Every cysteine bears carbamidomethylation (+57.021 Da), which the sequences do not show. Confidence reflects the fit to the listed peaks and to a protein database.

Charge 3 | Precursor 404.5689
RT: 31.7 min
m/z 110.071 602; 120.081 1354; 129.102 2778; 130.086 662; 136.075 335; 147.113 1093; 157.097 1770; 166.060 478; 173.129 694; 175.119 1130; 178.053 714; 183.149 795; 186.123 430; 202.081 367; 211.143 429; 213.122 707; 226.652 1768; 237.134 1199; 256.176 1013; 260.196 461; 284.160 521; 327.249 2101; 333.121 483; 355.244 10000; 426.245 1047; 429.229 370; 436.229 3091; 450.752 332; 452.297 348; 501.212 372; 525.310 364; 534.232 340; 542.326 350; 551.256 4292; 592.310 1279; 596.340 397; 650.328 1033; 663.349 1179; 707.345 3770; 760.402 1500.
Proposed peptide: RVVPPASNMLK [firm]
Mods: none; Formula: C53H94N16O14S; Theoretical neutral mass: 1210.6856 Da; Mass error: -0.6 ppm; Intensity explained: 52%; Protein match: Cysteine-rich secretory protein 1 (CRISP1, P54107); Location: 54-64; Taxon: Homo sapiens
Fragment annotation: 147.113 y1 | 260.196 y2 | 592.310 y5 | 663.349 y6 | 760.402 y7 | 429.229 y8^2 | 256.176 b2 | 355.244 b3 | 452.297 b4 | 226.652 b4^2 | 129.102 y1-H2O | 130.086 y1-NH3 | 120.081 b2-NH3^2 | 327.249 a3 | 202.081 internal SN | 333.121 internal SNM | 501.212 internal PASNM

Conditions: Species of origin: Homo sapiens. Recorded for this sample: material: ejaculated spermatozoa. The proteins underwent trypsin digestion. Frag. method: HCD.